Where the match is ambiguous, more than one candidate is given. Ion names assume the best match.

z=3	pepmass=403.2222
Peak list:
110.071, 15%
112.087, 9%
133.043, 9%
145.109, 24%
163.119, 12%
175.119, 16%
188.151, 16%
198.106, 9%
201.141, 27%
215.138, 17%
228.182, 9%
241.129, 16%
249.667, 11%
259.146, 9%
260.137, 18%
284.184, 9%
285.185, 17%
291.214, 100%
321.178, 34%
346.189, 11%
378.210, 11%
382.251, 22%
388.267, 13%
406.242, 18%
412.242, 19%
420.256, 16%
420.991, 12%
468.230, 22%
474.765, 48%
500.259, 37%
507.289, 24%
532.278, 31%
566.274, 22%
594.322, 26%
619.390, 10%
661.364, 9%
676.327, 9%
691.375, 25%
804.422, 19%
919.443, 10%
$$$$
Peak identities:
291.214	y1
420.256	y2
507.289	y3
594.322	y4
691.375	y5
346.189	y5++
474.765	y7++
260.137	b1
259.146	b3++
500.259	b3-NH3
112.087	imm(R-NH3)
145.109	intact tag
Putative peptide: [iTRAQ4plex]-DTRPSSEK[iTRAQ4plex] 0.99
Chemical formula: C44[13C]6H86N14[15N]2O18
Explained intensity: 44%
Protein match: Phosphoacetylglucosamine mutase (Pgm3, Q9CYR6)
Taxon: Mus musculus
Precursor neutral mass: 1206.645 Da
Order not fixed by the main ion series: T2-R3

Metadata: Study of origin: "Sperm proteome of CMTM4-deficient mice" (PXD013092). Organism: Mus musculus. Experimental condition: material: sperm; itraq mix: Cmtm4 knockout and wild type. The proteins were cleaved with trypsin. The spectra were recorded on Q Exactive.